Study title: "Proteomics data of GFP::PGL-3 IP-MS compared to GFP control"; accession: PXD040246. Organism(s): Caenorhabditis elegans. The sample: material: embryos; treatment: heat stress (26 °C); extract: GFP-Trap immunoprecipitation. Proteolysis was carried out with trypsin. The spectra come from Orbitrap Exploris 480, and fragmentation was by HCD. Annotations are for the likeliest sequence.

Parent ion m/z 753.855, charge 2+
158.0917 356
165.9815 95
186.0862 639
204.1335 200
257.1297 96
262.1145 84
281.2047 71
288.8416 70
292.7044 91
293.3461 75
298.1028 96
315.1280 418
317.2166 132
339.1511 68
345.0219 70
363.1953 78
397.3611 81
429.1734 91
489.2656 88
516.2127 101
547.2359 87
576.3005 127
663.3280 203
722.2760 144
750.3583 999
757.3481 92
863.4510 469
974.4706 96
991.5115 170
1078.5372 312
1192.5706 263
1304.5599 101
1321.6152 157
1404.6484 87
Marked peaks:
- a2+, 158.0917
- b2+, 186.0862
- y2+, 204.1335
- b3-NH3+, 298.1028
- b3+, 315.1280
- y3+, 317.2166
- b4+, 429.1734
- y5+, 489.2656
- b5+, 516.2127
- y6+, 576.3005
- y7+, 663.3280
- y8+, 750.3583
- b7+, 757.3481
- y9+, 863.4510
- y10-NH3+, 974.4706
- y10+, 991.5115
- y11+, 1078.5372
- y12+, 1192.5706
- y13+, 1321.6152
Sequence: NAENSQISSSGDIGK [99%]
Chemical formula: C59H99N19O27
Theoretical neutral mass: 1505.6958 Da
Matched intensity: 79%
Source protein: ATP-dependent RNA helicase (mel-46, G5ED26)
Precursor neutral mass: 1505.695 Da
Order not fixed by the main ion series: N1-A2, G11-D12, G14-K15